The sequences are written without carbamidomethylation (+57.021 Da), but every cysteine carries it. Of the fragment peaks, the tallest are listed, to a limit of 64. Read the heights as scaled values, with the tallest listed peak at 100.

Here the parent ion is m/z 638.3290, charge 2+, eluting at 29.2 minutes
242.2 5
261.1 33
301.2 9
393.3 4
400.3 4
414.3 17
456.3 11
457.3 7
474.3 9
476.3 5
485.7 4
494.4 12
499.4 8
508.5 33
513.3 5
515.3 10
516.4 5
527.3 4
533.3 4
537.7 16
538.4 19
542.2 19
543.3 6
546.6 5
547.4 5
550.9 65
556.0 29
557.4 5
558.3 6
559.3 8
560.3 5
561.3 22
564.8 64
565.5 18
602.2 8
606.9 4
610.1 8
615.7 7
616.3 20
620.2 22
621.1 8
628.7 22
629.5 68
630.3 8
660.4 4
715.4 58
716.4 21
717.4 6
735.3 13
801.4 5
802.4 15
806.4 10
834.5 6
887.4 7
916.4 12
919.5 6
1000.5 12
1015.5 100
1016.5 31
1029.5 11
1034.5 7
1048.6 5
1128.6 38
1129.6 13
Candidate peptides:
  LKDSGDVSNVIE	99%
Elemental formula: C53H90N14O22; Calculated monoisotopic mass: 1274.6354 Da; Bond coverage: 8 of 11; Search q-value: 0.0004; Residues whose order the peaks leave open: L1-K2, S4-D6
Peak assignments:
242.2 5 b_2
261.1 33 y_2
301.2 9 ?
393.3 4 ?
400.3 4 ?
414.3 17 ?
456.3 11 y_4-H2O
457.3 7 ?
474.3 9 y_4
476.3 5 ?
485.7 4 ?
494.4 12 ?
499.4 8 ?
508.5 33 b_10^2
513.3 5 ?
515.3 10 ?
516.4 5 ?
527.3 4 ?
533.3 4 ?
537.7 16 ?
538.4 19 ?
542.2 19 ?
543.3 6 ?
546.6 5 ?
547.4 5 ?
550.9 65 ?
556.0 29 ?
557.4 5 ?
558.3 6 ?
559.3 8 ?
560.3 5 ?
561.3 22 y_5
564.8 64 b_11^2
565.5 18 ?
602.2 8 ?
606.9 4 ?
610.1 8 ?
615.7 7 ?
616.3 20 b_6
620.2 22 ?
621.1 8 ?
628.7 22 ?
629.5 68 prec-H2O^2
630.3 8 ?
660.4 4 y_6
715.4 58 b_7
716.4 21 b_7 iso1
717.4 6 ?
735.3 13 ?
801.4 5 ?
802.4 15 b_8
806.4 10 ?
834.5 6 ?
887.4 7 ?
916.4 12 b_9
919.5 6 y_9
1000.5 12 ?
1015.5 100 b_10
1016.5 31 b_10 iso1
1029.5 11 ?
1034.5 7 y_10
1048.6 5 ?
1128.6 38 b_11
1129.6 13 b_11 iso1

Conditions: Conditions of this sample: run type: standard; material: synthetic tryptic peptide pool. Note that the data were acquired on Orbitrap Fusion ETD with CID fragmentation. Fragment tolerance: 0.5 m/z. These are synthetic peptides, not a digest.